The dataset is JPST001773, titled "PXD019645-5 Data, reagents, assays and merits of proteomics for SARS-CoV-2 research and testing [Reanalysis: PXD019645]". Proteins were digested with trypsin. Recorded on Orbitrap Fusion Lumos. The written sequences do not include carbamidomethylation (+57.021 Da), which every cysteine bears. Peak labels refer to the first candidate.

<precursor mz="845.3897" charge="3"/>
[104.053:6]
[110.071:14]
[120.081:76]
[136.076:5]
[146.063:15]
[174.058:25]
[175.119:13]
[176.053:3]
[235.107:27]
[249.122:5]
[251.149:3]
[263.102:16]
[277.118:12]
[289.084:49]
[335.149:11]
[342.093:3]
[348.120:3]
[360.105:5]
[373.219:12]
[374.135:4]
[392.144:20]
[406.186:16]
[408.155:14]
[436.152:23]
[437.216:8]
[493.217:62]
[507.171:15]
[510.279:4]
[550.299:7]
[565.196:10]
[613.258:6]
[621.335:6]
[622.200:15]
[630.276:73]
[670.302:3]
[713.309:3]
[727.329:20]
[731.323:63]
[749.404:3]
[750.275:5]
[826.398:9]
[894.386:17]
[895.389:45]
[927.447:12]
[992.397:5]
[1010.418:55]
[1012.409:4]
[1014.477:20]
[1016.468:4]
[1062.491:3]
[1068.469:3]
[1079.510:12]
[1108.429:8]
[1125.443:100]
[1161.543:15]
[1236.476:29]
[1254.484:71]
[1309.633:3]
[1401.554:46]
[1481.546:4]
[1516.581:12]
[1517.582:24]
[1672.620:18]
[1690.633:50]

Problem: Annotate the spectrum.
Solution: {"y1 +R": 175.119, "y3 +PT": 373.219, "y4 +H": 510.279, "y5 +C": 670.302, "y6 +G": 727.329, "y7 +V": 826.398, "y8 +T": 927.447, "y9 +S": 1014.477, "y10 +F": 1161.543, "b4": 437.216, "b5 +L": 550.299, "b6 +A": 621.335, "b10": 1079.510, "b10-NH3": 1062.491, "immonium M": 104.053, "immonium H": 110.071, "immonium F": 120.081}

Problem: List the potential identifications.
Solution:
1. DALHLAQTNDM(ox)FFSTVGCHPTR 0.99

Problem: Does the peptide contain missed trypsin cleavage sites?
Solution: Missed cleavages: none.

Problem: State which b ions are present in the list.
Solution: b4, b5, b6 and b10.

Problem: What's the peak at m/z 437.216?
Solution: m/z 437.216 is due to b4, that is, the first 4 residues (DALH), charge 1+.

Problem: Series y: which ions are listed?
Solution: y1, y3, y4, y5, y6, y7, y8, y9 and y10.